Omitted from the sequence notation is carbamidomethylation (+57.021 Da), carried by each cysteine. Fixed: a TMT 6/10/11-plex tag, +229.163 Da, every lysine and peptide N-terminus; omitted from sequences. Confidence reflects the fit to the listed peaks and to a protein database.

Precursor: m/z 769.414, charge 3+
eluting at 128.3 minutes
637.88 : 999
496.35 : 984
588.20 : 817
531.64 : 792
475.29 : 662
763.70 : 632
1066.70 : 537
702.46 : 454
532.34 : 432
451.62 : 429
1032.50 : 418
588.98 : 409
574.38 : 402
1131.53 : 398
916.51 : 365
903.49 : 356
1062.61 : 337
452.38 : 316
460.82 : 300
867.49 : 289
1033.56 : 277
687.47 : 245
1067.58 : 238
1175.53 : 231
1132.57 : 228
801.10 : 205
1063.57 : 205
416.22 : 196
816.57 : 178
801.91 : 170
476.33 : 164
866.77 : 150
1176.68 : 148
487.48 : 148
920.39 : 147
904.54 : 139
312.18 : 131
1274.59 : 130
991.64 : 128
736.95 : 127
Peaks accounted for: 312.18 (y2), 475.29 (y3), 574.38 (y4), 687.47 (y5), 816.57 (y6), 903.49 (y7), 1032.50 (y8), 1131.53 (y9), 920.39 (b6), 991.64 (b7), 1062.61 (b8), 588.20 (b9(2+)), 637.88 (b10(2+)), 702.46 (b11(2+)), 916.51 (b15(2+)), 1066.70 (b17(2+)), 736.95 (b12-18(2+)), 763.70 (precursor-18(3+)), 476.33 (y3 13C), 904.54 (y7 13C), 1033.56 (y8 13C), 1063.57 (b8 13C), 1132.57 (y9 13C)
Sequences that fit:
1. IYNQTAAALVESELVYHR (very high, 99%)
Modified residues: only the fixed ones
Share of listed intensity explained: 60%
Backbone bonds with an ion: 12 of 17
Protein's organism: Sparus aurata
Observed mass: 2305.220 Da

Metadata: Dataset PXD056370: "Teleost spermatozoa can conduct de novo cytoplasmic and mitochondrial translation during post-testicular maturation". The sample analysed here came from Sparus aurata. The enzyme used for digestion was trypsin. The fragments were produced by CID. Low-resolution MS/MS; allow 0.5 m/z on fragment masses.